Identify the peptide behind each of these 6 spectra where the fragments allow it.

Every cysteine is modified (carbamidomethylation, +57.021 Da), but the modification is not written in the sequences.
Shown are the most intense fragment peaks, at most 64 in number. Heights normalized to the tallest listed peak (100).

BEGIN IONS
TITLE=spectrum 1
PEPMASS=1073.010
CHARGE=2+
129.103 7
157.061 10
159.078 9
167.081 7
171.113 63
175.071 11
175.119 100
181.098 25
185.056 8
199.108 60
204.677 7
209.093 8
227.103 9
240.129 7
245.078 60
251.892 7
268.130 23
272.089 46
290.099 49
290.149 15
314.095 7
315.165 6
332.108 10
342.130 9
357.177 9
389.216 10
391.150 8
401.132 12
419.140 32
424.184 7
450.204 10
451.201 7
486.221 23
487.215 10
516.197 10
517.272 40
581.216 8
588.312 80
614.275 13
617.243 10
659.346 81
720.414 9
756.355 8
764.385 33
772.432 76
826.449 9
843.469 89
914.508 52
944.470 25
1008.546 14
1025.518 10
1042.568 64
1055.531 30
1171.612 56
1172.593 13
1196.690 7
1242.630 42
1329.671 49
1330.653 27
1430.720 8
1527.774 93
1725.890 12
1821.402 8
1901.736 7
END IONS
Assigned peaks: 175.119 [y_1 +R] | 290.149 [y_2 +D] | 389.216 [y_3 +V] | 517.272 [y_4 +Q] | 588.312 [y_5 +A] | 659.346 [y_6 +A] | 772.432 [y_7 +L] | 843.469 [y_8 +A] | 914.508 [y_9 +A] | 1042.568 [y_10 +Q] | 1171.612 [y_11 +E] | 1242.630 [y_12 +A] | 1329.671 [y_13 +S] | 1430.720 [y_14 +T] | 1527.774 [y_15 +P] | 764.385 [y_15^2+] | 1725.890 [y_17 +PT] | 175.071 [b_2 +SS] | 290.099 [b_3 +D] | 419.140 [b_4 +E] | 516.197 [b_5 +P] | 617.243 [b_6 +T] | 826.449 [y_8-NH3] | 157.061 [b_2-H2O] | 272.089 [b_3-H2O] | 401.132 [b_4-H2O] | 159.078 [internal-SA] | 171.113 [internal-PT-CO] | 181.098 [internal-PT-H2O] | 199.108 [internal-PT] | 209.093 [internal-EP-H2O] | 227.103 [internal-EP] | 245.078 [internal-DE] | 332.108 [internal-SDE] | 342.130 [internal-DEP] | 357.177 [internal-PTSA] | 486.221 [internal-PTSAE] | 614.275 [internal-PTSAEQ]
First choice: SSDEPTPTSAEQAALAAQVDR with an M+1 precursor
Est. probability: 99%
Other possibilities: none close
Formula: C87H142N26O37
Theoretical neutral mass: 2143.0029 Da
Backbone bonds with an ion: 19 of 20
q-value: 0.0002
From protein: Mitogen activated protein kinase kinase 2, variant (mek-2, V5INR7)

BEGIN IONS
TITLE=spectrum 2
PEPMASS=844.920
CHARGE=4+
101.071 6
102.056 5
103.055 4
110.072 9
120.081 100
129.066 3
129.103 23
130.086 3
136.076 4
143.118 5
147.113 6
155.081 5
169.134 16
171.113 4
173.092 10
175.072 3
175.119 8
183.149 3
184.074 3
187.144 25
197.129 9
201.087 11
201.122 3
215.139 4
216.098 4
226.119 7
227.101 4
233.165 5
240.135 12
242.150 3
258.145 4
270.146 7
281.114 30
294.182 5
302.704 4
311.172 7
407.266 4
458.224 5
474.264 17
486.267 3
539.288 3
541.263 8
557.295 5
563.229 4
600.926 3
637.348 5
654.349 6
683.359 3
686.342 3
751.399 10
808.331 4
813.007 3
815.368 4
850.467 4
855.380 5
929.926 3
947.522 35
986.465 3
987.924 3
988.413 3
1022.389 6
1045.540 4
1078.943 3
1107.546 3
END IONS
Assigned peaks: 147.113 [y_1 +K] | 294.182 [y_2 +F] | 407.266 [y_3 +L] | 751.399 [y_6 +NTE] | 850.467 [y_7 +V] | 947.522 [y_8 +P] | 474.264 [y_8^2+] | 175.072 [b_2 +SS] | 987.924 [b_18^2+] | 129.103 [y_1-H2O] | 130.086 [y_1-NH3] | 270.146 [b_3-H2O] | 242.150 [internal-LGA] | 311.172 [internal-PVN] | 458.224 [internal-NTEL] | 541.263 [internal-PVNTE] | 654.349 [internal-PVNTEL] | 101.071 [imm Q] | 102.056 [imm E] | 120.081 [imm F]
First choice: SSLPQS[+79.9663]T[+79.9663]PGRTSRGTTAELLGAVPVNTELFK with an M+2 precursor
Est. probability: 10%
Other possibilities: SSLPQST[+79.9663]PGRTS[+79.9663]RGTTAELLGAVPVNTELFK with an M+2 precursor (prob. 10%); SSLPQST[+79.9663]PGRTSRGTT[+79.9663]AELLGAVPVNTELFK with an M+2 precursor (prob. 10%); S[+79.9663]SLPQST[+79.9663]PGRTSRGTTAELLGAVPVNTELFK with an M+2 precursor (prob. 5%)

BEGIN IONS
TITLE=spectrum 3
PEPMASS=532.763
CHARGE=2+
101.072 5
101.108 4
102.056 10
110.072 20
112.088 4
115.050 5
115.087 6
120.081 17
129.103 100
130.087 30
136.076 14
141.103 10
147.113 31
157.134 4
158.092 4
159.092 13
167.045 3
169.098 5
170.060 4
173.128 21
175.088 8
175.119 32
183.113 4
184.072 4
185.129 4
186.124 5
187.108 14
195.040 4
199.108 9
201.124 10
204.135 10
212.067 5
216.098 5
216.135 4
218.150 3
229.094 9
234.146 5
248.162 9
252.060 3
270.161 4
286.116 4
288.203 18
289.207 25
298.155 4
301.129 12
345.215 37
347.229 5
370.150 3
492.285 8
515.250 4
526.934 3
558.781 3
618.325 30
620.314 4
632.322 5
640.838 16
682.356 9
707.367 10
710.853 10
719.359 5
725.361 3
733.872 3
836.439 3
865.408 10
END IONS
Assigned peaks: 147.113 [y_1 +K] | 248.162 [y_2 +T] | 345.215 [y_3 +P] | 492.285 [y_4 +F] | 229.094 [b_2 +NN] | 286.116 [b_3 +G] | 129.103 [y_1-H2O] | 130.087 [y_1-NH3] | 212.067 [b_2-NH3] | 101.108 [imm K] | 120.081 [imm F]
First choice: NNGATNFPTK with an M+1 precursor
Est. probability: 99%
Other possibilities: none close
Formula: C45H70N14O16
Theoretical neutral mass: 1062.5094 Da
Backbone bonds with an ion: 6 of 9
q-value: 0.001
From protein: CFEM domain-containing protein (NCU07962, Q7S923)

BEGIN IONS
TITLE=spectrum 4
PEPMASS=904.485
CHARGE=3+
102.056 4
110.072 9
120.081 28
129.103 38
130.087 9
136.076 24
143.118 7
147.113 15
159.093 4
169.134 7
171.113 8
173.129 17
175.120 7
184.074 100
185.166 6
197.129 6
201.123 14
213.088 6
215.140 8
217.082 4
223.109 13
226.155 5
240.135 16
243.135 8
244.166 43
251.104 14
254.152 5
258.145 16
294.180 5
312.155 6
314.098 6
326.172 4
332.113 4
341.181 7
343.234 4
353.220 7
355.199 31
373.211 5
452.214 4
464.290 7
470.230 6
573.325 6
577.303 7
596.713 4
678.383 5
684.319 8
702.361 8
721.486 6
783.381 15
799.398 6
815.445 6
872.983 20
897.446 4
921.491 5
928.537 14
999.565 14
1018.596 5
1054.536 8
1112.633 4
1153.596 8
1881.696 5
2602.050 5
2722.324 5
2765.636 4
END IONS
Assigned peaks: 147.113 [y_1 +K] | 244.166 [y_2 +P] | 373.211 [y_3 +E] | 573.325 [y_5 +SL] | 702.361 [y_6 +E] | 815.445 [y_7 +L] | 928.537 [y_8 +L] | 999.565 [y_9 +A] | 171.113 [b_2 +GL] | 258.145 [b_3 +S] | 1054.536 [b_10] | 1153.596 [b_11 +V] | 577.303 [b_11^2+] | 799.398 [b_15^2+] | 129.103 [y_1-H2O] | 130.087 [y_1-NH3] | 226.155 [y_2-H2O] | 355.199 [y_3-H2O] | 240.135 [b_3-H2O] | 353.220 [b_4-H2O] | 921.491 [b_9-H2O] | 143.118 [a_2] | 326.172 [internal-IPD] | 341.181 [internal-PDK] | 684.319 [internal-PDKEVD] | 102.056 [imm E]
First choice: GLSIPDKEVDVIDDTLALLESLEPK with an M+2 precursor
Est. probability: 99%
Other possibilities: none close
Formula: C120H201N27O43
Theoretical neutral mass: 2708.4372 Da
Backbone bonds with an ion: 13 of 24
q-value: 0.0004
From protein: RNA helicase (NCU06318, Q7SAB3)

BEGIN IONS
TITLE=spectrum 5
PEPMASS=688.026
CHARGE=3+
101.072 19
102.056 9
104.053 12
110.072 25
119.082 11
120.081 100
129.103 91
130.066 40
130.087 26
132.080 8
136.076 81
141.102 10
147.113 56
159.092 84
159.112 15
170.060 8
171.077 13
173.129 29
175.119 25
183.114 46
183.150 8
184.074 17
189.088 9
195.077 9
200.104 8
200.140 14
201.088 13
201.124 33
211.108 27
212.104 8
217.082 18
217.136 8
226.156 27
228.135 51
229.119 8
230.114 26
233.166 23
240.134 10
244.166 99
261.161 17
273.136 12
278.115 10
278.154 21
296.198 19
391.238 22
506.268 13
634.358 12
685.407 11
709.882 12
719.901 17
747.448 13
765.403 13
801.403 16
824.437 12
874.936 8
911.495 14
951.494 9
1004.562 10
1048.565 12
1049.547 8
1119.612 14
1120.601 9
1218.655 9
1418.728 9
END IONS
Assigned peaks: 147.113 [y_1 +K] | 278.154 [y_2 +M] | 391.238 [y_3 +I] | 506.268 [y_4 +D] | 634.358 [y_5 +K] | 747.448 [y_6 +L] | 1119.612 [y_9 +DEK] | 709.882 [y_12^2+ +AEV] | 824.437 [y_14^2+ +TQ] | 228.135 [b_2 +LN] | 129.103 [y_1-H2O] | 130.087 [y_1-NH3] | 765.403 [y_13-NH3^2+] | 211.108 [b_2-NH3] | 200.140 [a_2] | 101.072 [imm Q] | 102.056 [imm E] | 104.053 [imm M] | 159.092 [imm W]
First choice: LNWTQAEVDEKLKDIMK with an M+1 precursor
Est. probability: 98%
Other possibilities: none close
Formula: C91H149N23O29S
Theoretical neutral mass: 2060.0612 Da
Backbone bonds with an ion: 10 of 16
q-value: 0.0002
From protein: NADP-specific glutamate dehydrogenase (gdh, P00369)

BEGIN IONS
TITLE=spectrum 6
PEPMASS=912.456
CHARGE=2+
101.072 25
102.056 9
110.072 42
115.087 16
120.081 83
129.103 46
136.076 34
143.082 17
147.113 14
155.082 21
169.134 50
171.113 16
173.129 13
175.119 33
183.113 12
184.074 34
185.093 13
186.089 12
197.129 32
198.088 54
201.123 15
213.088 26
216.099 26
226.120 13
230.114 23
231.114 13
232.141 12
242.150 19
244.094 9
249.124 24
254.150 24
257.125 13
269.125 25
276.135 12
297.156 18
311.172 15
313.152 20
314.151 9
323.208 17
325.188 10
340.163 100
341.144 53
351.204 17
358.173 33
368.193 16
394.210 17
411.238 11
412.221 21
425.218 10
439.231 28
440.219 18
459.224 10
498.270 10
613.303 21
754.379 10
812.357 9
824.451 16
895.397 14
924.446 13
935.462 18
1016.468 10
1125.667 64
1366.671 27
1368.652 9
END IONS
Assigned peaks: 147.113 [y_1 +K] | 425.218 [y_3 +MF] | 754.379 [y_6 +ESI] | 1016.468 [y_8 +FD] | 1366.671 [y_12] | 143.082 [b_2 +AA] | 257.125 [b_3 +N] | 358.173 [b_4 +T] | 129.103 [y_1-H2O] | 340.163 [b_4-H2O] | 341.144 [b_4-NH3] | 439.231 [b_5-H2O] | 440.219 [b_5-NH3] | 115.087 [a_2] | 254.150 [internal-VPG] | 351.204 [internal-VPGP] | 412.221 [internal-NTVP] | 459.224 [internal-PVFD] | 498.270 [internal-PGPVF] | 613.303 [internal-PGPVFD] | 102.056 [imm E] | 120.081 [imm F]
First choice: AANTVPGPVFDESIMFK with an M+1 precursor
Est. probability: 99%
Other possibilities: none close
Formula: C83H127N19O25S
Theoretical neutral mass: 1821.8971 Da
Backbone bonds with an ion: 8 of 16
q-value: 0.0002
From protein: Endoplasmic reticulum oxidoreductin-1 (ero-1, Q7SEY9)

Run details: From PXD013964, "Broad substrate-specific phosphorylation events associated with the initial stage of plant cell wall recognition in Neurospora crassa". Sample species: Neurospora crassa. Proteolytic enzyme: trypsin. Recorded on Q Exactive.